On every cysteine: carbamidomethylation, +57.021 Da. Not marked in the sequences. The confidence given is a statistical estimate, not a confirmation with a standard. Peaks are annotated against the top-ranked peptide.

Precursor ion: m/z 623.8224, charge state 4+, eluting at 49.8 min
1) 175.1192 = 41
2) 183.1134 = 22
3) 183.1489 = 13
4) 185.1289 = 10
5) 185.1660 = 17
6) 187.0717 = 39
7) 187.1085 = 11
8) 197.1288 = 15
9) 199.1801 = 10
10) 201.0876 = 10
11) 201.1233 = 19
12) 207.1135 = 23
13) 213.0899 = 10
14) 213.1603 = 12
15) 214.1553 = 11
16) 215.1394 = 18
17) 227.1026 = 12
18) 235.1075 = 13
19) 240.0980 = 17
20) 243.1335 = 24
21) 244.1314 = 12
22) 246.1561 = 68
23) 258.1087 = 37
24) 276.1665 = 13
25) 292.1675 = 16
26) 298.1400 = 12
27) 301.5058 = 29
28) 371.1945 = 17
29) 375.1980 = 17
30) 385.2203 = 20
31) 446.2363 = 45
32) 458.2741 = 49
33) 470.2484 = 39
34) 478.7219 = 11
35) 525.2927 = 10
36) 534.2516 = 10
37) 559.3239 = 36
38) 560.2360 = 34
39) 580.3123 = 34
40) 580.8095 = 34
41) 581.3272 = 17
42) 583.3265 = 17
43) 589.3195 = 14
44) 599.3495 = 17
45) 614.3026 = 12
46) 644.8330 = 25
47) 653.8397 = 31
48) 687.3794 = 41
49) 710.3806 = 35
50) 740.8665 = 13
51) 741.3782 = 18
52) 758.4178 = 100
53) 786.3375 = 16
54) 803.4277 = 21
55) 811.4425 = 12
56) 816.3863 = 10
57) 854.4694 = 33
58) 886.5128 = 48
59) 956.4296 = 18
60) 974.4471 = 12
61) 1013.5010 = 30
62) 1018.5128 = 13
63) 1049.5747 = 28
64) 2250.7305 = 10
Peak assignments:
- 175.1192: y1
- 246.1561: y2
- 375.1980: y3
- 446.2363: y4
- 559.3239: y5
- 687.3794: y6
- 758.4178: y7
- 886.5128: y8
- 1049.5747: y9
- 525.2927: y9^2+
- 589.3195: y10^2+
- 653.8397: y11^2+
- 710.3806: y12^2+
- 803.4277: y14^2+
- 1018.5128: y18^2+
- 187.0717: b2
- 258.1087: b3
- 974.4471: b10
- 371.1945: y7-17^2+
- 580.3123: y10-18^2+
- 580.8095: y10-17^2+
- 644.8330: y11-18^2+
- 240.0980: b3-18
- 956.4296: b10-18
- 478.7219: b10-18^2+
- 185.1289: int(LA)
- 185.1660: int(VL-28)
- 187.1085: int(SV)
- 201.0876: int(EA)
- 213.1603: int(VL)
- 215.1394: int(LE-28)
- 243.1335: int(LE)
- 292.1675: int(YK)
Possible sequences: {"ADAAKTEAESVLEQYKAQLAEAR": "confident"}
Elemental formula: C106H174N30O39
Precursor mass error: +2.0 ppm
Intensity explained: 61%
Taxon: Streptomyces peucetius
Observed mass: 2491.260 Da
Residues the ladder does not order: A1-D2, A4-K5, T6-E9

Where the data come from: The sample material stems from Streptomyces peucetius subsp. caesius. Peptides were produced with trypsin as the protease. The instrument in this experiment was Q Exactive HF; ions were fragmented by HCD.